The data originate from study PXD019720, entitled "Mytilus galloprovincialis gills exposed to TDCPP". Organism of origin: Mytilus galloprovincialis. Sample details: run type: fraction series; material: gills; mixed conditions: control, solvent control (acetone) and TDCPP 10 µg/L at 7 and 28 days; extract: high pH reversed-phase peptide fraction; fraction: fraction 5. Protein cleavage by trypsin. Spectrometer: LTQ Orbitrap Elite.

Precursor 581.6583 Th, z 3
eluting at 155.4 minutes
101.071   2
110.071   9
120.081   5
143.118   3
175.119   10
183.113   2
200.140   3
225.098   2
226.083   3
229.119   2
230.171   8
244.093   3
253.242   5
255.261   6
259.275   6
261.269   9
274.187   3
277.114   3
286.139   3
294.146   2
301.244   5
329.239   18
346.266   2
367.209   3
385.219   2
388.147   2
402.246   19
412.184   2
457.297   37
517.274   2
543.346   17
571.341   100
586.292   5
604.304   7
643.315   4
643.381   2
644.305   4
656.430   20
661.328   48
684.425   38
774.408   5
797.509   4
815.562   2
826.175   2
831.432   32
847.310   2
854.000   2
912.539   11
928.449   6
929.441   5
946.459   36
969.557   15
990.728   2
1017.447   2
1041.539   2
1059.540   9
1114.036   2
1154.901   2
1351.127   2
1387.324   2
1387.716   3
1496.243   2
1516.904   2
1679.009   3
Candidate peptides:
1) (tmt)-VQNLLDGLGSDQVR (99%)
Mods: a TMT 6/10/11-plex tag on the N-terminus
Precursor mass error: +0.3 ppm
Matched intensity: 84%
Source protein: Caprin-1 (MGAL_10B085998, A0A8B6D5B7)
Location: 4-17
Species: Mytilus galloprovincialis
Measured neutral mass: 1741.953 Da
Assignments: 101.071: immonium Q, 175.119: y1, 229.119: internal-LD, 230.171: tag ion, 244.093: internal-DQ, 274.187: y2, 286.139: internal-LDG, 294.146: y5-NH3++, 301.244: a1, 329.239: b1, 385.219: y3-NH3, 388.147: internal-GSDQ, 402.246: y3, 457.297: b2, 517.274: y4, 543.346: a3, 571.341: b3, 586.292: y5-H2O, 604.304: y5, 643.315: y6-H2O, 644.305: y6-NH3, 656.430: a4, 661.328: y6, 684.425: b4, 774.408: y7, 797.509: b5, 831.432: y8, 912.539: b6, 928.449: y9-H2O, 929.441: y9-NH3, 946.459: y9, 969.557: b7, 1041.539: y10-H2O, 1059.540: y10